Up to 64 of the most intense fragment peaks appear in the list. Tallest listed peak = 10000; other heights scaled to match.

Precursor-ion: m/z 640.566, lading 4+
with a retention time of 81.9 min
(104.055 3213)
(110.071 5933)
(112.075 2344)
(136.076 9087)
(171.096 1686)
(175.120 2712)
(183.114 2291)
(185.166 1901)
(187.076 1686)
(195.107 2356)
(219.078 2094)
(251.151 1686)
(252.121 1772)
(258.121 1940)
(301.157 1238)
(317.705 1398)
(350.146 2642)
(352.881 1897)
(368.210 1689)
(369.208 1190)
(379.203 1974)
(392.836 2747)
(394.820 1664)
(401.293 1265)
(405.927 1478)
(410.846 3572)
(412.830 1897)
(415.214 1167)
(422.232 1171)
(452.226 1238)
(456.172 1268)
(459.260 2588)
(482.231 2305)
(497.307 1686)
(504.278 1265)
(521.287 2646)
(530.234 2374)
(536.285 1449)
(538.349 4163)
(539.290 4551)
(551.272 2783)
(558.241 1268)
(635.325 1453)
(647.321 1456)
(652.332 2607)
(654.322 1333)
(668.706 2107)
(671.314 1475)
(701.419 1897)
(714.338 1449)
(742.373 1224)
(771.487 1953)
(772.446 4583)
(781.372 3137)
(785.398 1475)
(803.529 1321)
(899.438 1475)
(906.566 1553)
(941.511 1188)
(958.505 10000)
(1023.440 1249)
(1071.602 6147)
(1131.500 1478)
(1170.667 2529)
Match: MVHNGIEYADMQVIGEAYHLLR
Posterior probability: 0.99
Molecular formula: C113H175N31O33S2; Theoretical neutral mass: 2558.2410 Da; Cleavages seen: 11 of 21; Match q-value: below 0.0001; Species: Corynebacterium glutamicum
Matched peaks: y1 175.120, y3 401.293, y4 538.349, y5 701.419, y6 772.446, y8 958.505, y9 1071.602, y10 1170.667, y14³⁺ 539.290, b6 652.332, b7 781.372, int(HL) 251.151, M immonium 104.055, H immonium 110.071, Y immonium 136.076

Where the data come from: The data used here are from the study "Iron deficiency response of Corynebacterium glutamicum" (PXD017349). The sample comes from Corynebacterium glutamicum ATCC 13032. Experimental condition: strain: ATCC 13032; genotype: wild type; material: cells; medium: glucose minimal medium; time: late exponential phase; treatment: regular iron; dose: 36 µM iron. Digestion was done with trypsin. MS used: TripleTOF 6600.